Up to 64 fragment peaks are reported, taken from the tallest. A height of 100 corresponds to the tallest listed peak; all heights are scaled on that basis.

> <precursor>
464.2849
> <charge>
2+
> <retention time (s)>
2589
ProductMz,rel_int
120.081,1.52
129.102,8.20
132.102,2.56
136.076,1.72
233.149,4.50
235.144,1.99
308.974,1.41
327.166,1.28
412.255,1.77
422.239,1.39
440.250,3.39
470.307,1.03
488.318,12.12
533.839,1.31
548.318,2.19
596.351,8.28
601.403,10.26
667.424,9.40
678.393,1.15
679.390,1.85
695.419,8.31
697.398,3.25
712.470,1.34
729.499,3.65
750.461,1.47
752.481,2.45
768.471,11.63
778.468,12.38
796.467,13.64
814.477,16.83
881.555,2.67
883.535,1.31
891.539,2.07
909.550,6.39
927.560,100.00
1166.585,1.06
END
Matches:
#1 (pyro)-QSKIRVTL, probability 99%
Chemical formula: C41H74N12O12
Precursor error: +0.4 ppm
Share of listed intensity explained: 74%
Backbone bonds with an ion: 6 of 7
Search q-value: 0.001
Species: Homo sapiens
Stretches of unproven order: Q1-S2
Explained peaks:
- 132.102: y1
- 233.149: y2
- 327.166: b3
- 412.255: a4
- 422.239: b4-18
- 440.250: b4
- 470.307: y4-18
- 488.318: y4
- 596.351: b5
- 601.403: y5
- 667.424: a6
- 678.393: b6-17
- 695.419: b6
- 712.470: y6-17
- 729.499: y6
- 768.471: a7
- 796.467: b7
- 927.560: precursor

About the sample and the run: Sampled organism(s): Homo sapiens. The sample: strain: C8166; material: T cell line cells; treatment: uninfected; extract: HLA class I-bound peptides (W6/32 immunoprecipitation). Proteolytic digestion was not part of the sample preparation. The instrument in this experiment was Orbitrap Fusion Lumos.